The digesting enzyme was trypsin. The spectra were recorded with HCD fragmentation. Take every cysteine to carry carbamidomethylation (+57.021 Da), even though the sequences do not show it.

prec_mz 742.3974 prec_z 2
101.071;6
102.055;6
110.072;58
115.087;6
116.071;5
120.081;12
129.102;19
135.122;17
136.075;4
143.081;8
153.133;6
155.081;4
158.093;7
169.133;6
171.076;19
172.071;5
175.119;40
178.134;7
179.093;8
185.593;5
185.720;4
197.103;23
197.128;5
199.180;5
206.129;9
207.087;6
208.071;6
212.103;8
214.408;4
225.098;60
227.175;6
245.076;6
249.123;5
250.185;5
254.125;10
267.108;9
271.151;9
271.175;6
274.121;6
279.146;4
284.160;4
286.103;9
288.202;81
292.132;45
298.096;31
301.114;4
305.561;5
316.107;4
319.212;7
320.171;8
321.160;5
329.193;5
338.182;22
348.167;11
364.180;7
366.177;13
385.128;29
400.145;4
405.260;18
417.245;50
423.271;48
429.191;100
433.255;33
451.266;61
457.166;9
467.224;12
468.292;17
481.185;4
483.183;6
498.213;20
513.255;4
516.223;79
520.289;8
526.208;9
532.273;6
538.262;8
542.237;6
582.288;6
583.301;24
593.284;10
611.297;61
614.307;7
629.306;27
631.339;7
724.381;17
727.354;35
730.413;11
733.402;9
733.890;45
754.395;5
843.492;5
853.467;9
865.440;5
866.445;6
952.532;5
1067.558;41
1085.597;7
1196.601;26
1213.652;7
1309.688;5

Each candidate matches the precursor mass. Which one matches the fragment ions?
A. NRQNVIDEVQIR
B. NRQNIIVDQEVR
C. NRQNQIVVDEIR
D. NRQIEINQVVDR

(C)

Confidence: 90%
Peak annotations: 175.119 -> y1+, 288.202 -> y2+, 417.245 -> y3+, 532.273 -> y4+, 631.339 -> y5+, 730.413 -> y6+, 843.492 -> y7+, 1085.597 -> y9+, 1213.652 -> y10+, 271.151 -> b2+, 513.255 -> b4+, 754.395 -> b6+, 853.467 -> b7+, 952.532 -> b8+, 1067.558 -> b9+, 1196.601 -> b10+, 1309.688 -> b11+, 158.093 -> y1-NH3+, 271.175 -> y2-NH3+, 254.125 -> b2-NH3+, 733.402 -> precursor-H2O++, 733.890 -> precursor-NH3++, 101.071 -> imm Q, 102.055 -> imm E